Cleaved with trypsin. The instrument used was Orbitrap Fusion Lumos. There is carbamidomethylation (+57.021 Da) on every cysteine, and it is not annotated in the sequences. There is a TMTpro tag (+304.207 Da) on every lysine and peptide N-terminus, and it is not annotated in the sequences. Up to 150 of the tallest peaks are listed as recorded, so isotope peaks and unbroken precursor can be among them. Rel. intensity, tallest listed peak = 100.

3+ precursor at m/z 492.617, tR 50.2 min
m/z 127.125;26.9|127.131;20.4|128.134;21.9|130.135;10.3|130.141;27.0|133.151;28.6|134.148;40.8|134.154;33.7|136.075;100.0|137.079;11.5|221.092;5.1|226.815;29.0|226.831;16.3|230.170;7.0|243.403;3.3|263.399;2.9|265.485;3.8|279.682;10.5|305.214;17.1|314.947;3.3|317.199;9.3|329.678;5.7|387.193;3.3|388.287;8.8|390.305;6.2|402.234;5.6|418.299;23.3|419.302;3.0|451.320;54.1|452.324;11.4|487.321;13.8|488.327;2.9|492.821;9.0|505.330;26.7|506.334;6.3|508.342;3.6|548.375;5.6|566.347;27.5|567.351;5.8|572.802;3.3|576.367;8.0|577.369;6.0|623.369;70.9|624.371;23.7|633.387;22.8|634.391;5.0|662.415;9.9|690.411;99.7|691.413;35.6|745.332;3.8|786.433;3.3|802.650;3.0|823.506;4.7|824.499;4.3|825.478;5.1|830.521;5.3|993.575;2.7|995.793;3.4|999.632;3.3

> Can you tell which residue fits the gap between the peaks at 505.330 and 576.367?
Delta = 71.037; match: alanine (A) (residue mass 71.037).

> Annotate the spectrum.
451.32  y1 +K
566.35  y2 +D
623.37  y3 +G
786.43  y4 +Y
418.30  b1 +I
505.33  b2 +S
576.37  b3 +A
633.39  b4 +G
690.41  b5 +G
487.32  b2-H2O
390.31  a1
548.38  a3
662.42  a5
221.09  GY internal
136.08  immonium Y
305.21  intact tag
127.13  tag reporter
127.13  tag reporter
128.13  tag reporter
130.14  tag reporter
130.14  tag reporter
133.15  tag reporter
134.15  tag reporter
134.15  tag reporter
137.08  immonium Y 13C
419.30  b1 13C
452.32  y1 13C
488.33  b2-H2O 13C
506.33  b2 13C
567.35  y2 13C
577.37  b3 13C
624.37  y3 13C
634.39  b4 13C
691.41  b5 13C

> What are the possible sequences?
* ISAGGYGDK, probability 0.99